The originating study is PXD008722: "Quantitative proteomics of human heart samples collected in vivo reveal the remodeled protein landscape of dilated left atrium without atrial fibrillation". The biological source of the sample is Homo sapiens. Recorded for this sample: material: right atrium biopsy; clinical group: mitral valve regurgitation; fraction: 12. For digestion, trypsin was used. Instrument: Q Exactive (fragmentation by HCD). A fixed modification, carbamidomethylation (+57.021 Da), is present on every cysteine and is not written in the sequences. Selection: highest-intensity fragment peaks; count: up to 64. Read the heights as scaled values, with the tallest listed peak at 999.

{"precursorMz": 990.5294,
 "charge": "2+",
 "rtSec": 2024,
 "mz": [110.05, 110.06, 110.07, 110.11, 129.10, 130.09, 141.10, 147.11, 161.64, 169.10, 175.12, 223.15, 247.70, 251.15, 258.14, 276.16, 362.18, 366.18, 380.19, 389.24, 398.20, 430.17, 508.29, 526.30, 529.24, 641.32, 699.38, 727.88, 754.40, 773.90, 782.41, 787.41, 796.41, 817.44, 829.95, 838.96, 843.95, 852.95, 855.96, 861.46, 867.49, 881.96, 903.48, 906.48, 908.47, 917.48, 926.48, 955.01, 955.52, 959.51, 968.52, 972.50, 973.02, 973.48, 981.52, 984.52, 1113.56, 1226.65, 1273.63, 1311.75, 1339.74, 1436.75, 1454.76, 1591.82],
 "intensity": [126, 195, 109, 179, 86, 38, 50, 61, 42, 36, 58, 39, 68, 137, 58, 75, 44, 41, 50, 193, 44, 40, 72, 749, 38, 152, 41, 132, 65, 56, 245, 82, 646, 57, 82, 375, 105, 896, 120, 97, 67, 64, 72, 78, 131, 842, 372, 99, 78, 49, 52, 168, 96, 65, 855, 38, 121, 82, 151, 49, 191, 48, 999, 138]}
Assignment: APTGPFKREELLDHLEK (near certain)
Elemental formula: C89H142N24O27 | Calculated mass: 1979.0476 Da | Mass error: -1.7 ppm | Matched intensity: 73% | Protein's organism: Homo sapiens | Precursor neutral mass: 1979.044 Da
Ion assignments: 147.11 [y1]; 276.16 [y2]; 389.24 [y3]; 526.30 [y4]; 641.32 [y5]; 754.40 [y6]; 867.49 [y7]; 855.96 [y14++]; 906.48 [y15++]; 955.01 [y16++]; 169.10 [b2]; 699.38 [b7]; 984.52 [b9]; 1113.56 [b10]; 1226.65 [b11]; 1339.74 [b12]; 1454.76 [b13]; 727.88 [b13++]; 1591.82 [b14]; 796.41 [b14++]; 852.95 [b15++]; 917.48 [b16++]; 129.10 [y1-H2O]; 130.09 [y1-NH3]; 258.14 [y2-H2O]; 508.29 [y4-H2O]; 1436.75 [b13-H2O]; 787.41 [b14-H2O++]; 843.95 [b15-H2O++]; 908.47 [b16-H2O++]; 141.10 [a2]; 1311.75 [a12]; 981.52 [precursor-H2O++]; 223.15 [internal HL-CO]; 251.15 [internal HL]; 362.18 [internal HLE-H2O]; 366.18 [internal LDH]; 380.19 [internal HLE]; 110.07 [immonium H]